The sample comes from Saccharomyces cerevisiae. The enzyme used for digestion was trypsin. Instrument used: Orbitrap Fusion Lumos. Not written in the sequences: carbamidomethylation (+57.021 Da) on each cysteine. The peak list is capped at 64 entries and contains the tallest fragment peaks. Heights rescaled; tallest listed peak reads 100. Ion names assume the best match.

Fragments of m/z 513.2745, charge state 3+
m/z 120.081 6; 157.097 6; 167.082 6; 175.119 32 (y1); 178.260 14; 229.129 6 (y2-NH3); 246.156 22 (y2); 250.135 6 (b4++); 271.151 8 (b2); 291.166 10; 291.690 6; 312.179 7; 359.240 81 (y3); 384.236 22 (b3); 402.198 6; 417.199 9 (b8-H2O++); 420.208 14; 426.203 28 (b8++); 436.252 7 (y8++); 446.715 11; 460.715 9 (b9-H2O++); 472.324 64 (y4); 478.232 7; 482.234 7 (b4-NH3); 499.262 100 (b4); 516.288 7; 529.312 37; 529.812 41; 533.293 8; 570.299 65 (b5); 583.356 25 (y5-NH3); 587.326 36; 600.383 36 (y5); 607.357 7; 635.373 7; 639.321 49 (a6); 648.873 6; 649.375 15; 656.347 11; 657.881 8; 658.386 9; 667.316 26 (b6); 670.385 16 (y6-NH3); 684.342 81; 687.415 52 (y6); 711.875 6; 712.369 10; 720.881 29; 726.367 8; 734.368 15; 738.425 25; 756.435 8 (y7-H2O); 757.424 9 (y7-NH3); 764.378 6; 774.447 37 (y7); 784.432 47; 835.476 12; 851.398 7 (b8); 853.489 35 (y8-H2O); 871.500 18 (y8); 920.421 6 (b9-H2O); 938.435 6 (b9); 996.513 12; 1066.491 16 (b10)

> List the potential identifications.
RNLDAN(-17.03)PSSQIIAR
Confidence: fairly high

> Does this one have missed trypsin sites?
Missed cleavages: 1; C-terminal to R1.

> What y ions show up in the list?
y1, y2, y3, y4, y5, y6, y7 and y8.

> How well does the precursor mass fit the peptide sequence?
Since the calculated m/z is 513.2742, the error works out to +0.5 ppm.